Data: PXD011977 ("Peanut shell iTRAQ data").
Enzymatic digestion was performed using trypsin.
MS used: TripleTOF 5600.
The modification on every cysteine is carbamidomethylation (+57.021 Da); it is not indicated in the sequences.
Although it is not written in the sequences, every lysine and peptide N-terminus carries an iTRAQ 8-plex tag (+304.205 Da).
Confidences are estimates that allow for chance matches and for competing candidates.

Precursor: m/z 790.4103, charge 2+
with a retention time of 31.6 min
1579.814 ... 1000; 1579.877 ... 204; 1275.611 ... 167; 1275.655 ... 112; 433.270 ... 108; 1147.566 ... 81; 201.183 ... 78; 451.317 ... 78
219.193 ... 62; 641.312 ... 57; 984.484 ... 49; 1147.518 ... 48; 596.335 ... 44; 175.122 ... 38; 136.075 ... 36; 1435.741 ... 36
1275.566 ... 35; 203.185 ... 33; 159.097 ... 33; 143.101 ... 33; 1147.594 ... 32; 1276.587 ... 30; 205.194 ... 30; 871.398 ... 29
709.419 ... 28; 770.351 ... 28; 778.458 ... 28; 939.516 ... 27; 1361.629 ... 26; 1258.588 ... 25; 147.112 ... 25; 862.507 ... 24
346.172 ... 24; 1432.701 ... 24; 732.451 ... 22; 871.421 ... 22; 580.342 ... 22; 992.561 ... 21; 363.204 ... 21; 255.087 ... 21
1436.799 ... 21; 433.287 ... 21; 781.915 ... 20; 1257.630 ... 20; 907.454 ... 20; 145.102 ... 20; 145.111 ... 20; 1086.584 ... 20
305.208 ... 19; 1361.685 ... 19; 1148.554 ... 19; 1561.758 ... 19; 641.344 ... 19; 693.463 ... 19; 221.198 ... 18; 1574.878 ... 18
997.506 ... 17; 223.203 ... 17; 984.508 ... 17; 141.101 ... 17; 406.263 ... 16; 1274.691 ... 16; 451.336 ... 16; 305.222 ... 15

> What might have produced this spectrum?
QYLTEFMSTR
Match probability: 99%

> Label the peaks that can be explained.
Y immonium at 136.075; y1 at 175.122; y3-NH3 at 346.172; y3 at 363.204; b1 at 433.270; b2 at 596.335; y5 at 641.312; b3 at 709.419; y6 at 770.351; y7 at 871.398; b5 at 939.516; y8 at 984.484; b6 at 1086.584; y9 at 1147.566; parent at 1579.814

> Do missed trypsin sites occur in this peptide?
Missed cleavages: none.